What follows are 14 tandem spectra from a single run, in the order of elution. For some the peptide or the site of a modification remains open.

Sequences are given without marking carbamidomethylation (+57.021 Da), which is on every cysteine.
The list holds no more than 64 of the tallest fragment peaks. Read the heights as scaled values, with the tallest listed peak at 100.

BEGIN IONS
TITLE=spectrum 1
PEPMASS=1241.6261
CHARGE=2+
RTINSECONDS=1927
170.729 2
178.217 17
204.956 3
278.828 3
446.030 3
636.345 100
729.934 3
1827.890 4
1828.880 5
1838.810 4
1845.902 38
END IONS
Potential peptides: unknown
Measured neutral mass: 2481.238 Da

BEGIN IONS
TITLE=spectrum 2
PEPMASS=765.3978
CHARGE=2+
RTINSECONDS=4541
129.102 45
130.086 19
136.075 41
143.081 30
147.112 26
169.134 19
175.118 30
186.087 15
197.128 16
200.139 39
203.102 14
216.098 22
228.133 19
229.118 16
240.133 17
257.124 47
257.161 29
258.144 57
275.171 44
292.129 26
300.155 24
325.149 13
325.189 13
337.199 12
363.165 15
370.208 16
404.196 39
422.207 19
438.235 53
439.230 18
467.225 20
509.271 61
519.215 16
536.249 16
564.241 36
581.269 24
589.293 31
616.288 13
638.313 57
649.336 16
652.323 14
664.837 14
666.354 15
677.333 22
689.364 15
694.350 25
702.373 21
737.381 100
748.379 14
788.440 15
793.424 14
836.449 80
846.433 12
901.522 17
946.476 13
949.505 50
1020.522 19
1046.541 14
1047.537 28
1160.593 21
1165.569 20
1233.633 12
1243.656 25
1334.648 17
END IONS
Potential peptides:
1. AANLNN(-nh3)LVVEAYQK | 65%
2. AANLN(-nh3)NLVVEAYQK | 10%
3. other | 25%
Positional isomers that this scan does not fully resolve.
Measured neutral mass: 1528.781 Da
Peak labels, assuming the first: 129.102 [y1-18], 130.086 [y1-17], 136.075 [imm. Y], 143.081 [b2], 147.112 [y1], 186.087 [internal AN], 200.139 [internal NL-28], 228.133 [internal NL], 229.118 [internal VE], 257.124 [b3], 257.161 [y2-18], 258.144 [y2-17], 275.171 [y2], 292.129 [internal YQ], 300.155 [internal VEA], 325.149 [internal LNN(-nh3)], 363.165 [internal AYQ], 370.208 [b4], 438.235 [y3], 467.225 [b5-17], 509.271 [y4], 564.241 [b6-17], 581.269 [b6], 638.313 [y5], 666.354 [a7], 694.350 [b7], 737.381 [y6], 793.424 [b8], 836.449 [y7], 1046.541 [y9], 1160.593 [y10]

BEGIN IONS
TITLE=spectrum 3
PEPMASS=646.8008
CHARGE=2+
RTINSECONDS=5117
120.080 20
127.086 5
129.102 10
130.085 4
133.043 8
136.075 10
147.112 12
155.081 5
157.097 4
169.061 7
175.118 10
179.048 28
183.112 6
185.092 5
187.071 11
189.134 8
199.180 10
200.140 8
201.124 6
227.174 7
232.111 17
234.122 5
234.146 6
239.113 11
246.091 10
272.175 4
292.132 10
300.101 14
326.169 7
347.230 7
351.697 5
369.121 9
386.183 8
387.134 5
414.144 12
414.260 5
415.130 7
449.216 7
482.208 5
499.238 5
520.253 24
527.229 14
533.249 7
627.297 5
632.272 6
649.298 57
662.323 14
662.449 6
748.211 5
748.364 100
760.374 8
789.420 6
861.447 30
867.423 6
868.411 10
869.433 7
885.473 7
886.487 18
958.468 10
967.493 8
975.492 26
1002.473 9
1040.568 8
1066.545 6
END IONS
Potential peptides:
1. EGMNIVEAME(me)R | 65%
2. EGMNIVEAMER(me) | 25%
Positional isomers that this scan does not fully resolve.
Protein match: Peptidyl-prolyl cis-trans isomerase A (PPIA, P62937) | Measured neutral mass: 1291.587 Da
Peak labels, assuming the first: 169.061 [b2-18], 175.118 [y1], 187.071 [b2], 246.091 [internal MN], 300.101 [b3-18], 414.144 [b4-18], 415.130 [b4-17], 449.216 [y3], 520.253 [y4], 527.229 [b5-18], 632.272 [y5-17], 649.298 [y5], 748.364 [y6], 861.447 [y7], 958.468 [y8-17], 975.492 [y8]

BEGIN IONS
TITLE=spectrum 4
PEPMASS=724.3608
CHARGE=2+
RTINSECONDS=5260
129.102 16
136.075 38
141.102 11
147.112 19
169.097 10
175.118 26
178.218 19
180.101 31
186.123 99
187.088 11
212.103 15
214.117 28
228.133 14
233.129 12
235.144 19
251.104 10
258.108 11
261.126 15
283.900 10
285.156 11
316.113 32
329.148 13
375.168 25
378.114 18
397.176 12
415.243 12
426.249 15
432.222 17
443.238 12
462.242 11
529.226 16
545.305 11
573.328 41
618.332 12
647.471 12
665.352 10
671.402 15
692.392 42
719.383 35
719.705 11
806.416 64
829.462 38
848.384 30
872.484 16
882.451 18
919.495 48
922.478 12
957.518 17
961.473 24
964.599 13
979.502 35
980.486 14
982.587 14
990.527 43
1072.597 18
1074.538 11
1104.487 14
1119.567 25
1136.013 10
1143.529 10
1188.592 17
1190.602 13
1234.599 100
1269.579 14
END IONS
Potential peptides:
1. NVDEAINFINE(me)R | 85%
2. other | 15%
Molecular formula: C62H98N18O22 | Theoretical neutral mass: 1446.7103 Da | Precursor mass error: -2.3 ppm | Protein match: Aldehyde dehydrogenase family 3 member A2 (ALDH3A2, P51648) | Measured neutral mass: 1446.707 Da
Peak labels: 175.118 [y1], 186.123 [a2], 214.117 [b2], 316.113 [internal DEA], 329.148 [b3], 432.222 [y3], 529.226 [b5], 545.305 [y4], 806.416 [y6], 919.495 [y7], 990.527 [y8], 1119.567 [y9], 1234.599 [y10]

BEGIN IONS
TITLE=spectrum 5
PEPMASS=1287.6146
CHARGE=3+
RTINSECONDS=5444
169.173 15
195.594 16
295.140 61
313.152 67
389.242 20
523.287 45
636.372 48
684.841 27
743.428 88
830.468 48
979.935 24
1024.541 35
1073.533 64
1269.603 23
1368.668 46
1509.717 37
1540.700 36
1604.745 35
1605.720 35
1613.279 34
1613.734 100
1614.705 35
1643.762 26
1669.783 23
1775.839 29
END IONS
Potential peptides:
1. PSQPLLPQHSSLETQLFCEQGDGGTEGHSPSGILEK | 90%
Molecular formula: C165H258N46O59S | Theoretical neutral mass: 3859.8323 Da | Precursor mass error: -2.7 ppm | Protein match: Band 3 anion transport protein (SLC4A1, P02730) | Measured neutral mass: 3859.822 Da | Termini: one end was not made by the enzyme
Peak labels: 295.140 [b3-18], 313.152 [b3], 389.242 [y3], 523.287 [b5], 636.372 [b6], 684.841 [y14^2], 743.428 [y7], 830.468 [y8], 1024.541 [y10], 1368.668 [y14], 1669.783 [y31^2]

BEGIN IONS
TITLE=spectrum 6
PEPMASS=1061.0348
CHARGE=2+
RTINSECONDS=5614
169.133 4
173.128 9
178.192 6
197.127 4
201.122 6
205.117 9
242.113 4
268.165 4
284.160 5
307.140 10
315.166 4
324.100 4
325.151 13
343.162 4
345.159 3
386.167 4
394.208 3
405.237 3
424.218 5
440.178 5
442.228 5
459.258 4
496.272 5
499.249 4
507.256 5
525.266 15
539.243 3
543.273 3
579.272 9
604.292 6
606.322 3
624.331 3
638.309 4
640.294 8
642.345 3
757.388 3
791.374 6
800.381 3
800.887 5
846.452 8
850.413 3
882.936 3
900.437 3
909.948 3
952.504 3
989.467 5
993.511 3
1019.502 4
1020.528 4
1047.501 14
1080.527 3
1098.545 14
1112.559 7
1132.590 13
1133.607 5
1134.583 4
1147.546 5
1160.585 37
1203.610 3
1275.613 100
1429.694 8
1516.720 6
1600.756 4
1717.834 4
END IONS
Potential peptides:
1. YCVRPNSGIIDPGSTVTVSV | 90%
Molecular formula: C91H149N25O31S | Theoretical neutral mass: 2120.0572 Da | Precursor mass error: -1.0 ppm | Protein match: Vesicle-associated membrane protein-associated protein A (VAPA, Q9P0L0) | Measured neutral mass: 2120.055 Da | Termini: one end was not made by the enzyme
Peak labels: 173.128 [internal TV-28], 201.122 [internal TV], 205.117 [y2], 242.113 [internal PGS], 324.100 [b2], 343.162 [internal PGST], 405.237 [y4], 442.228 [internal PGSTV], 543.273 [internal PGSTVT], 579.272 [b4], 638.309 [b11^2], 800.381 [b15-18^2], 800.887 [b15-17^2], 846.452 [y9], 850.413 [b16-17^2], 900.437 [b17-18^2], 1019.502 [a9], 1047.501 [b9], 1132.590 [a10], 1160.585 [b10], 1275.613 [b11], 1429.694 [b13], 1516.720 [b14], 1600.756 [b15-17]

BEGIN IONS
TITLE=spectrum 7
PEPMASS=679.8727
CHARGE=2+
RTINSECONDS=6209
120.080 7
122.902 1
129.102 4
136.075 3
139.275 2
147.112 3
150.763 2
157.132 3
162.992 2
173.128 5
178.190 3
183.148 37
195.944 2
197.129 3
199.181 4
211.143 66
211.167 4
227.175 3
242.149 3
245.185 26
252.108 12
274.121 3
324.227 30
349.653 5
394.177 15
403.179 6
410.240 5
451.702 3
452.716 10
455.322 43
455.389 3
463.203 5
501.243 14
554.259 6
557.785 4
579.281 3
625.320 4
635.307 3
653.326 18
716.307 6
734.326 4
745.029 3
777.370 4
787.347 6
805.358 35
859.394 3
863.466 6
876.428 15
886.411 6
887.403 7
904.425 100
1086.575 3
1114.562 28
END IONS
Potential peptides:
1. HNPGGPSSAVPLLL | 99%
Molecular formula: C61H99N17O18 | Theoretical neutral mass: 1357.7354 Da | Precursor mass error: -3.3 ppm | Protein match: Retinol-binding protein 3 (RBP3, P10745) | Measured neutral mass: 1357.731 Da | Termini: one end was not made by the enzyme
Peak labels: 183.148 [internal PL-28], 197.129 [internal VP], 211.143 [internal PL], 227.175 [y2-18], 245.185 [y2], 252.108 [b2], 324.227 [internal PLL], 394.177 [b9-18^2], 403.179 [b9^2], 452.716 [b10^2], 455.322 [y4], 463.203 [b5], 501.243 [b11^2], 557.785 [b12^2], 716.307 [b8-18], 734.326 [b8], 787.347 [b9-18], 805.358 [b9], 876.428 [a10], 886.411 [b10-18], 887.403 [b10-17], 904.425 [b10], 1114.562 [b12]

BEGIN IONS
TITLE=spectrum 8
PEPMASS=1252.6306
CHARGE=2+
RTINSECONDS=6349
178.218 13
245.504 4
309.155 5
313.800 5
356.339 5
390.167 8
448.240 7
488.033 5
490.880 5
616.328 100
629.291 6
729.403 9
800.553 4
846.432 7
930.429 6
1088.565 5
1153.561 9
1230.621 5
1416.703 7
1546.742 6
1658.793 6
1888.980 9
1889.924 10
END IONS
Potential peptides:
1. AKPYEGSILEADCDILIPAASE(me)K | 35%
2. other | 65%
Measured neutral mass: 2503.247 Da
Peak labels: 390.167 [internal PYE], 448.240 [y4], 616.328 [y6], 629.291 [b6-17], 729.403 [y7], 846.432 [b8], 1088.565 [b10], 1230.621 [y11], 1416.703 [y13]

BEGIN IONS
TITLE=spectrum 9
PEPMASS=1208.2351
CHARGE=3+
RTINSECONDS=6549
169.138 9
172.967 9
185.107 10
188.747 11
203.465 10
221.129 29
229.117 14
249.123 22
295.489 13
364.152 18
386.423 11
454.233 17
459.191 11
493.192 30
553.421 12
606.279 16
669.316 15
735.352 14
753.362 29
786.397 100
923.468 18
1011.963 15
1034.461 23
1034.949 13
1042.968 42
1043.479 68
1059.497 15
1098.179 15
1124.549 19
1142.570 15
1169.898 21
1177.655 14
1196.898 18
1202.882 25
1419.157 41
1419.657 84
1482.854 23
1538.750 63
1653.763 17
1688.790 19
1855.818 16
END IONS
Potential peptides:
1. TFDEIASGFRQGGASQ(deam)SDKTPEELFHPLGADSQV | 50%
2. TFDEIASGFRQ(deam)GGASQSDKTPEELFHPLGADSQV | 30%
3. other | 20%
Positional isomers that this scan does not fully resolve.
Protein match: Solute carrier family 2, facilitated glucose transporter member 1 (SLC2A1, P11166) | Measured neutral mass: 3621.683 Da
Peak labels, assuming the first: 221.129 [a2], 229.117 [y2-17], 249.123 [b2], 364.152 [b3], 454.233 [internal PLGAD], 493.192 [b4], 606.279 [b5], 753.362 [internal PEELFH], 786.397 [y8], 923.468 [y9], 1034.461 [b20-17^2], 1042.968 [b20^2], 1043.479 [b20^2 M+1], 1124.549 [b10], 1419.157 [b26^2], 1419.657 [b14-18], 1538.750 [y14], 1653.763 [b16], 1855.818 [b18]

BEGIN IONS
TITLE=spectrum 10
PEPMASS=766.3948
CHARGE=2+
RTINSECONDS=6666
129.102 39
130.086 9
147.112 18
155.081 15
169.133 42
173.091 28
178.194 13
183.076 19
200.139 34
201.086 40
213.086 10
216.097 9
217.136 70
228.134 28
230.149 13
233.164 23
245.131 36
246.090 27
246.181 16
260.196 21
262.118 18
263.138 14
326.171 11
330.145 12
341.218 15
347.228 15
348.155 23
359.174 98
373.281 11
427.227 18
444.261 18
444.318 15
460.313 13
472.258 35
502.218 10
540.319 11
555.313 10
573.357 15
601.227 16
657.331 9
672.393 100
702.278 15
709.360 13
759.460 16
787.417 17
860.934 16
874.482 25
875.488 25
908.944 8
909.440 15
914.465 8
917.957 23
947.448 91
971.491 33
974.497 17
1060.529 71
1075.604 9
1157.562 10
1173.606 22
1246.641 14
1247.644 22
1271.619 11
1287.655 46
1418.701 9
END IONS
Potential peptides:
1. IMNLICDPDLTKV | 99%
Molecular formula: C66H114N16O21S2 | Theoretical neutral mass: 1530.7786 Da | Precursor mass error: -2.3 ppm | Protein match: Retinol dehydrogenase 5 (RDH5, Q92781) | Measured neutral mass: 1530.775 Da | Termini: one end was not made by the enzyme
Peak labels: 200.139 [internal NL-28], 213.086 [internal DP], 217.136 [a2], 228.134 [internal NL], 230.149 [internal TK], 245.131 [b2], 246.090 [internal MN], 246.181 [y2], 326.171 [internal PDL], 341.218 [internal NLI], 347.228 [y3], 359.174 [b3], 444.261 [a4], 460.313 [y4], 472.258 [b4], 555.313 [internal PDLTK], 672.393 [y6], 787.417 [y7], 947.448 [y8], 1060.529 [y9], 1173.606 [y10], 1287.655 [y11], 1418.701 [y12]

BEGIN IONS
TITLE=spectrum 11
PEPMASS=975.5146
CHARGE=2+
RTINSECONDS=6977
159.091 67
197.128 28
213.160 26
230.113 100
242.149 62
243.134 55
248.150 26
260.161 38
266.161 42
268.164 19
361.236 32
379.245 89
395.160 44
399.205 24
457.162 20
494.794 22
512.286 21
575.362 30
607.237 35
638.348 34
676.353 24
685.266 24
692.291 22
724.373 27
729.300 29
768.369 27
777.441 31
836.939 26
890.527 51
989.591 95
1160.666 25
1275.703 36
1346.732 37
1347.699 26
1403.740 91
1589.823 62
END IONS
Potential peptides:
1. HKIPVMALVGNDAGWTQI | 99%
Molecular formula: C88H140N24O24S | Theoretical neutral mass: 1949.0193 Da | Precursor mass error: -2.4 ppm | Protein match: 2-hydroxyacyl-CoA lyase 2 (ILVBL, A1L0T0) | Measured neutral mass: 1949.015 Da | Termini: one end was not made by the enzyme
Peak labels: 159.091 [imm. W], 197.128 [internal PV], 213.160 [internal LV], 230.113 [internal TQ], 242.149 [y2-18], 243.134 [y2-17], 248.150 [b2-18], 260.161 [y2], 266.161 [b2], 361.236 [b3-18], 379.245 [b3], 399.205 [internal PVMA], 512.286 [internal PVMAL], 575.362 [b5], 638.348 [b12^2], 777.441 [b7], 836.939 [b16-18^2], 890.527 [b8], 989.591 [b9], 1160.666 [b11], 1275.703 [b12], 1346.732 [b13], 1403.740 [b14], 1589.823 [b15]

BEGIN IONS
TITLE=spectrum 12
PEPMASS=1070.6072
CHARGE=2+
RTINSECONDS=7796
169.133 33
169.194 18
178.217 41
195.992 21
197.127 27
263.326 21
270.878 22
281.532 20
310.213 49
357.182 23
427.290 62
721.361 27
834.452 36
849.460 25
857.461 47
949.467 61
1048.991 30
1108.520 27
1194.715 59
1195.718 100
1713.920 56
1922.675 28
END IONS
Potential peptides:
1. NELHNLLDKPQLQGIPVLV | 90%
Molecular formula: C97H162N26O28 | Theoretical neutral mass: 2139.2052 Da | Precursor mass error: -2.5 ppm | Measured neutral mass: 2139.200 Da | Termini: one end was not made by the enzyme
Peak labels: 310.213 [internal IPV], 357.182 [b3], 427.290 [y4], 721.361 [b6], 834.452 [b7], 857.461 [b15^2], 949.467 [b8], 1713.920 [b15]

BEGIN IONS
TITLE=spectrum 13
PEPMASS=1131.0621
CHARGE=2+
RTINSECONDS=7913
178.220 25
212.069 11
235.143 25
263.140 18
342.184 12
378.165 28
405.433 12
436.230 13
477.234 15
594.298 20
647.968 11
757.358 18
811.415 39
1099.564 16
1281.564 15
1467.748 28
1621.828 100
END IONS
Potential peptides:
1. VYVDYPGPASLTQIYGTFNR | 90%
Molecular formula: C105H153N25O31 | Theoretical neutral mass: 2260.1164 Da | Precursor mass error: -3.0 ppm | Protein match: Cytoplasmic dynein 1 heavy chain 1 (DYNC1H1, Q14204) | Measured neutral mass: 2260.110 Da | Termini: one end was not made by the enzyme
Peak labels: 235.143 [a2], 263.140 [b2], 378.165 [internal YVD], 436.230 [y3], 477.234 [b4], 594.298 [y5], 757.358 [y6], 811.415 [y15^2], 1099.564 [y9], 1467.748 [y13], 1621.828 [y15]

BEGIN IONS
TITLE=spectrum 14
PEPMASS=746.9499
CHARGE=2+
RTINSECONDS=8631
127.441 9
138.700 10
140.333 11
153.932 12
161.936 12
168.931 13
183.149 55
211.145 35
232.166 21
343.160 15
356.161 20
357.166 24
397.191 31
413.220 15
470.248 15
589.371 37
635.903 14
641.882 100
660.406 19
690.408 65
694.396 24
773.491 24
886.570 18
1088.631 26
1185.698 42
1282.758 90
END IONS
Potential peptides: no peptide assigned
Measured neutral mass: 1491.885 Da

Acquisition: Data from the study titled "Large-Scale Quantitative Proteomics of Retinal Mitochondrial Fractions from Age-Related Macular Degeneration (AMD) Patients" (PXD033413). The sample was prepared from Homo sapiens. The sample: material: retinal pigment epithelium, organelle-enriched fraction; clinical group: early AMD (Minnesota Grading System stage 2). The proteins had been digested by trypsin. Tandem mass spectra were obtained on Orbitrap Fusion Lumos.